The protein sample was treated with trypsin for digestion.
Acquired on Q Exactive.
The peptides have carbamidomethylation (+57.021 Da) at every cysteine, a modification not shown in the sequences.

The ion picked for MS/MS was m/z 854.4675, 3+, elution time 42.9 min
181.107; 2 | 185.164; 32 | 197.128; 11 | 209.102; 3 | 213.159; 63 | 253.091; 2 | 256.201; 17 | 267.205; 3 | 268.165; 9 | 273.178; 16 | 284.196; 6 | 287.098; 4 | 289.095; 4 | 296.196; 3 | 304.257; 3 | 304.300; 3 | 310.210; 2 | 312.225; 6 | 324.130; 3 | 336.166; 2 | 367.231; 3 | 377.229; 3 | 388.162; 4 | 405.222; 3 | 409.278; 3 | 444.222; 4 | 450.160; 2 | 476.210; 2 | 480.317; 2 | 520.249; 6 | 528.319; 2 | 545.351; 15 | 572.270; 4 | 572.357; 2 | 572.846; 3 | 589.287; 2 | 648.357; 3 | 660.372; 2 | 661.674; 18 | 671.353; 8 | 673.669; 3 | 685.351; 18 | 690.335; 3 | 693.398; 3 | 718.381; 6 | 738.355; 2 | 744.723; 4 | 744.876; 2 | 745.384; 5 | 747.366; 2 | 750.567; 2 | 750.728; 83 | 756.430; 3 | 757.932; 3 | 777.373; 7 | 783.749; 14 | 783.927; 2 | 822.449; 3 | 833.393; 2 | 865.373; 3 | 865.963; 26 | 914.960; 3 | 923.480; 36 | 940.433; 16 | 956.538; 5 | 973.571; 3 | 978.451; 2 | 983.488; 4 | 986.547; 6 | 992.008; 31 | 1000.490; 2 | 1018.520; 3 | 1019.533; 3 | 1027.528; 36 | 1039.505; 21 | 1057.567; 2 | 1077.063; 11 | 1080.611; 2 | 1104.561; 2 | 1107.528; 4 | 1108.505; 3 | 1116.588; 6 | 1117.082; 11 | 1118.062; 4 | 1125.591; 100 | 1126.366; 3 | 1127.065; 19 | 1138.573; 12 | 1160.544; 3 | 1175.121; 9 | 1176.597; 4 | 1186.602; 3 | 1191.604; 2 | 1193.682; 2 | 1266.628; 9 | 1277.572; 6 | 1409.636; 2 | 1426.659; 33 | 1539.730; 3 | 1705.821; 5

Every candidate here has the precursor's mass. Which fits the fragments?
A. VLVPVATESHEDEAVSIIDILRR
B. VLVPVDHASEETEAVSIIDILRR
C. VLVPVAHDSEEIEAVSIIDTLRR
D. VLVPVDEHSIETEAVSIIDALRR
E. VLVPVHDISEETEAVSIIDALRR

VLVPVAHDSEEIEAVSIIDTLRR, candidate C.

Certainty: almost certain
Peak identities:
- 545.351: y4
- 273.178: y4 2+
- 660.372: y5
- 973.571: y8
- 693.398: y12 2+
- 757.932: y13 2+
- 822.449: y14 2+
- 865.963: y15 2+
- 923.480: y16 2+
- 992.008: y17 2+
- 1027.528: y18 2+
- 1077.063: y19 2+
- 1125.591: y20 2+
- 750.728: y20 3+
- 1175.121: y21 2+
- 783.749: y21 3+
- 213.159: b2
- 312.225: b3
- 409.278: b4
- 1176.597: b11
- 745.384: b14 2+
- 528.319: y4-NH3
- 756.430: y6-NH3
- 956.538: y8-NH3
- 914.960: y16-NH3 2+
- 983.488: y17-NH3 2+
- 1018.520: y18-H2O 2+
- 1116.588: y20-H2O 2+
- 1117.082: y20-NH3 2+
- 185.164: a2
- 181.107: int AH-CO
- 197.128: int VP
- 209.102: int AH
- 253.091: int HD
- 268.165: int PVA
- 296.196: int VPV
- 310.210: int LVP
- 324.130: int AHD
- 367.231: int VPVA
- 405.222: int PVAH
- 520.249: int PVAHD